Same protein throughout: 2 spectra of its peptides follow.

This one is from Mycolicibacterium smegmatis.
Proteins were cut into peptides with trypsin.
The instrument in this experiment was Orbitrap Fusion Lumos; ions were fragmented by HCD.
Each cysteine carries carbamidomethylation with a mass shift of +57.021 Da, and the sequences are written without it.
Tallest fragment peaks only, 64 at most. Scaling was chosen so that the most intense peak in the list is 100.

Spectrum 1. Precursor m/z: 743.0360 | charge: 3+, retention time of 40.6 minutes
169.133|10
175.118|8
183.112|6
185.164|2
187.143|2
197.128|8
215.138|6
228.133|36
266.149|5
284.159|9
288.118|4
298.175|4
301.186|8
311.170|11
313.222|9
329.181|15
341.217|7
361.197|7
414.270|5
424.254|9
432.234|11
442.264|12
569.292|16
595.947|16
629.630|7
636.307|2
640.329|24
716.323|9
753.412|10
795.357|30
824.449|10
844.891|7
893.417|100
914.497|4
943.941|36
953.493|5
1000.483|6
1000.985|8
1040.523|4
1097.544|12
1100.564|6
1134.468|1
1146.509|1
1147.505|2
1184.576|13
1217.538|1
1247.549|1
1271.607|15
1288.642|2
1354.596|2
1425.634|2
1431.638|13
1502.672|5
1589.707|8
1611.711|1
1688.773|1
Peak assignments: y1 = 175.118; y2 = 361.197; y3 = 432.234; y4 = 569.292; y5 = 640.329; y6 = 753.412; y7 = 824.449; y8 = 953.493; y9 = 1040.523; y10 = 1097.544; y11 = 1184.576; y12 = 1271.607; y12++ = 636.307; y13 = 1431.638; y13++ = 716.323; y14 = 1502.672; y15 = 1589.707; y15++ = 795.357; y16 = 1688.773; y16++ = 844.891; y17++ = 893.417; y18++ = 943.941; y19++ = 1000.483; b3 = 228.133; b4 = 341.217; b5 = 442.264; b5-H2O = 424.254; a4 = 313.222; a5 = 414.270; internal-PV-CO = 169.133; internal-IT-CO = 187.143; internal-PV = 197.128; internal-IT = 215.138; internal-PVS-H2O = 266.149; internal-PVS = 284.159; internal-SEA = 288.118; internal-TPV = 298.175; y19++ isotope = 1000.985
Candidate: AGVITPVSACSSGSEAIAHAWR
Confidence in the match: 0.99

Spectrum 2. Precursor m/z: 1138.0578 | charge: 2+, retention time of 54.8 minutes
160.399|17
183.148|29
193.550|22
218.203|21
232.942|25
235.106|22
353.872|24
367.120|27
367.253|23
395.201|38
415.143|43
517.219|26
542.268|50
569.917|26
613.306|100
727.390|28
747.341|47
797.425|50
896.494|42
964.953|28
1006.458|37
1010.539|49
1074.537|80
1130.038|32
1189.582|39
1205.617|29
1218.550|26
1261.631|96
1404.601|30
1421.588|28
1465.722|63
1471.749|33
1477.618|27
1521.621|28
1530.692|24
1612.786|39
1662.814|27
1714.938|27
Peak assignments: y3 = 395.201; y4 = 542.268; y5 = 613.306; y7 = 797.425; y8 = 896.494; y9 = 1010.539; y12 = 1261.631; y14 = 1465.722; y15 = 1612.786; b2 = 235.106
Candidate: YAINNSFGFGGHNVALAFGRY
Confidence in the match: 0.99

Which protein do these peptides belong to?
3-oxoacyl-(Acyl-carrier-protein) synthase 1 KasA (kasA, I7FPP0).

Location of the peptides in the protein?
AGVITPVSACSSGSEAIAHAWR (162-183), YAINNSFGFGGHNVALAFGRY (396-416).

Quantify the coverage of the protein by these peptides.
Out of 416 residues, 43; that is 10%.